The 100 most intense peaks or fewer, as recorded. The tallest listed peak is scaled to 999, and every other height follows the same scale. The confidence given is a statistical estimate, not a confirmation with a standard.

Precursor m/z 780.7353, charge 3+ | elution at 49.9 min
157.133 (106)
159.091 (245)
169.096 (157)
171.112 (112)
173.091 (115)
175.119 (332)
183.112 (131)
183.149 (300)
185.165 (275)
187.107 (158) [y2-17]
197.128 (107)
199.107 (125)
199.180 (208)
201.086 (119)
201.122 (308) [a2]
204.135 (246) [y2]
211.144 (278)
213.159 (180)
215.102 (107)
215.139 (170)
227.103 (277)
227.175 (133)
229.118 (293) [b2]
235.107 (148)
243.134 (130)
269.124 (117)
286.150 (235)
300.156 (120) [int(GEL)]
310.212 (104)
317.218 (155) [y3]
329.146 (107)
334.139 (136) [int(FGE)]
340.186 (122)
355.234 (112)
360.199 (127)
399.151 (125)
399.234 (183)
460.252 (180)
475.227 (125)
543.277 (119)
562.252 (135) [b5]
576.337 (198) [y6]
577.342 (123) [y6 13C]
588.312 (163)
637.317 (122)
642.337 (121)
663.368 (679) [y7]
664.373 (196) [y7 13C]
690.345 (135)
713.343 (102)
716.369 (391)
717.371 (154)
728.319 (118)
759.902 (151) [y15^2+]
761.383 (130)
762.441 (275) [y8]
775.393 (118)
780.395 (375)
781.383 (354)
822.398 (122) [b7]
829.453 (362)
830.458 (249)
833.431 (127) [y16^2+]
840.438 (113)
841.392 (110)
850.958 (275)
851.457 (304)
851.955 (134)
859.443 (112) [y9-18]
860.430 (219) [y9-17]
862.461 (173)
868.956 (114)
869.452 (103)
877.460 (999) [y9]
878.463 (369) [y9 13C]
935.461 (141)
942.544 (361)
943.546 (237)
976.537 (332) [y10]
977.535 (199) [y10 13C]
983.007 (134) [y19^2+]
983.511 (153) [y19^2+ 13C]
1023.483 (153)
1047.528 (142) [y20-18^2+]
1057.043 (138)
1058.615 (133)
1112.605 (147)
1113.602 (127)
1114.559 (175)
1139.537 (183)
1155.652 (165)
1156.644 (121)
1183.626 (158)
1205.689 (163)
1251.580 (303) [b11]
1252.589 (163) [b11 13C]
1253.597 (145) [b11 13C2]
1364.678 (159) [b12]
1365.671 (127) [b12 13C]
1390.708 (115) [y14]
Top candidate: LDFGELFKEGDLVDVSGTTIGK
Reliability: almost certain, 99%
Precursor mass error: -2.4 ppm; Matched intensity: 37%; Cleavages seen: 14 of 21; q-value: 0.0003; Order not fixed by the main ion series: L1-D2, G4-E5, E9-D11, G17-T19, G21-K22

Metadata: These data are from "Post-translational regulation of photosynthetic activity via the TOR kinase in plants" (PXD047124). Taxon: Nicotiana benthamiana. The protein sample was treated with trypsin for digestion. Peptides were fragmented with HCD and the spectra were recorded on Q Exactive.